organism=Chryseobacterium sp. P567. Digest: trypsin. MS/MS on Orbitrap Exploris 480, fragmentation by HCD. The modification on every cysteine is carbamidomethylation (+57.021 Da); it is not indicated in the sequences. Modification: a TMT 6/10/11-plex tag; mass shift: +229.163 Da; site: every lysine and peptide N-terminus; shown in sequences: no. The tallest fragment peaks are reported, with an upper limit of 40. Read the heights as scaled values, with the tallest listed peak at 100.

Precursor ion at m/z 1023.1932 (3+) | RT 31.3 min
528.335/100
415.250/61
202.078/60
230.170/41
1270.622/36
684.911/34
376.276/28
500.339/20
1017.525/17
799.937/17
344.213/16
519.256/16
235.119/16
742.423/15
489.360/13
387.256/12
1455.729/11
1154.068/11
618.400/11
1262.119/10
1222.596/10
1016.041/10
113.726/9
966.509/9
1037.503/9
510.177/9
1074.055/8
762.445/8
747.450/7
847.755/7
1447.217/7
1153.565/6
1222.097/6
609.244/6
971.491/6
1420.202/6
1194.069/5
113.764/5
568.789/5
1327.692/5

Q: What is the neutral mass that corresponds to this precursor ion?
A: 3066.558 Da, i.e. (m/z − 1.00728) × 3.

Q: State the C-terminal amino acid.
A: K, lysine.

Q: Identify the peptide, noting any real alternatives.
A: NALPHCDVFADDDYTKEEIK [99%]

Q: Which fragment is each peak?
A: 376.276 (y1), 489.360 (y2), 618.400 (y3), 747.450 (y4), 684.911 (y7++), 742.423 (y8++), 799.937 (y9++), 966.509 (y12++), 1016.041 (y13++), 1153.565 (y15++), 1222.097 (y16++), 1270.622 (y17++), 344.213 (b1), 415.250 (b2), 528.335 (b3), 762.445 (b5), 1037.503 (b7), 519.256 (b7++), 568.789 (b8++), 1262.119 (y17-NH3++), 387.256 (a2), 500.339 (a3), 1017.525 (prec-NH3+++), 235.119 (int PH), 510.177 (int PHCD), 609.244 (int PHCDV), 230.170 (tag ion), 1154.068 (y15++ iso1), 1222.596 (y16++ iso1)

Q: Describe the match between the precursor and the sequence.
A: The theoretical m/z is 1023.1932, which gives an error of 0.0 ppm.

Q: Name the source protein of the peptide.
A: Aspartate-semialdehyde dehydrogenase (asd, A0AAD0YXN7, Chryseobacterium indologenes), residues 187 to 206; it is shared, with other genes numbering 1.